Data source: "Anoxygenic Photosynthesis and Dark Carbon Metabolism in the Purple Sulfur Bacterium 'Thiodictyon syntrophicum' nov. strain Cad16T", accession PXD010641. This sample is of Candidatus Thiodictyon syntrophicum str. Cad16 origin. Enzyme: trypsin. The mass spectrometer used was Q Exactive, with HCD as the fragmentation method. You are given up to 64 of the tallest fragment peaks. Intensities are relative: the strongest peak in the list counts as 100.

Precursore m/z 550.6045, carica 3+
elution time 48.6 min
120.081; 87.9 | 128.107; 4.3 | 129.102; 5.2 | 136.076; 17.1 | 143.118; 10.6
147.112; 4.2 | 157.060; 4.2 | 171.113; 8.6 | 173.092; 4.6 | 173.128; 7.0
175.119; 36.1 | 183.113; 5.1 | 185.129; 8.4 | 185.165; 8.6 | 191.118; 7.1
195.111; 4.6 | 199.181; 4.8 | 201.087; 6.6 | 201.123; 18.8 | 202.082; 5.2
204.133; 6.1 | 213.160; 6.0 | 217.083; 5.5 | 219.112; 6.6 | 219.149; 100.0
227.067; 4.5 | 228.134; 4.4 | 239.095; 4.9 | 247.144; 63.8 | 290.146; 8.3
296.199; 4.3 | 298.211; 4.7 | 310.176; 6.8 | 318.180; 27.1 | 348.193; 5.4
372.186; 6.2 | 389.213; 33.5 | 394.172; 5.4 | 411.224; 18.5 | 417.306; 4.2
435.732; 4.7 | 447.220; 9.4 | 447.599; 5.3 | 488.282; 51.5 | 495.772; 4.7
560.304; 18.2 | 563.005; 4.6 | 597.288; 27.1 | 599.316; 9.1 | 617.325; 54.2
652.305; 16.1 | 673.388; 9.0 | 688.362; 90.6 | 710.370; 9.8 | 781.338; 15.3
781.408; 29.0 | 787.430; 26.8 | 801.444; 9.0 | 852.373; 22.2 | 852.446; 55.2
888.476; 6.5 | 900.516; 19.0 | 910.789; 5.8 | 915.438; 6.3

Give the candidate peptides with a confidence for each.
VANSTDSSSLAEVVDR, secure, 99%

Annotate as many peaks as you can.
y(6): 688.362
y(5): 617.325
y(4): 488.282
y(1): 175.119
y(3): 389.213
a(2): 143.118
y(5)-H2O: 599.316
y(7): 801.444
b(2): 171.113
y(2): 290.146
y(8): 888.476
b(4): 372.186
y(8)-H2O++: 435.732
y(3)++: 195.111

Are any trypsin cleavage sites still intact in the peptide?
No missed cleavages.

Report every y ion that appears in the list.
y1, y2, y3, y4, y5, y6, y7 and y8.

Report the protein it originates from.
Gas vesicle protein A (gvpA, A0A2K8UIN4), residues 4 to 19.